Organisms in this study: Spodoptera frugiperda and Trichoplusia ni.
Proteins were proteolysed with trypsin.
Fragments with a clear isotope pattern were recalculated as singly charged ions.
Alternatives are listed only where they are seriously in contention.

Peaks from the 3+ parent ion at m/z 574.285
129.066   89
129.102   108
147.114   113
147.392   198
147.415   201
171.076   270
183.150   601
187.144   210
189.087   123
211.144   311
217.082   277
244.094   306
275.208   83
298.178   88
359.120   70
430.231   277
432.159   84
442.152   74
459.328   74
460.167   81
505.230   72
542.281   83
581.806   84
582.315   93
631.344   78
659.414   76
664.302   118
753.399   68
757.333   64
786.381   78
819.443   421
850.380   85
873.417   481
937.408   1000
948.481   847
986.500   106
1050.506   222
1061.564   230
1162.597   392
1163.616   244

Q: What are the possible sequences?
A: TDDQVTIEC(cam)AEAIKK, 99%

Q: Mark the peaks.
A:
129.10	y1-H2O+
147.11	y1+
189.09	a2+
217.08	b2+
275.21	y2+
359.12	int DDQ
442.15	b4-H2O+
459.33	y4+
460.17	b4+
581.81	y10++
631.34	y11++
659.41	y6+
819.44	y7+
948.48	y8+
1061.56	y9+

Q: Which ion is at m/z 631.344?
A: At m/z 631.344: y11++, corresponding to the last 11 residues (VTIECAEAIKK), charge 2+.

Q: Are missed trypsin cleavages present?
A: Count: 1. Location: after K14.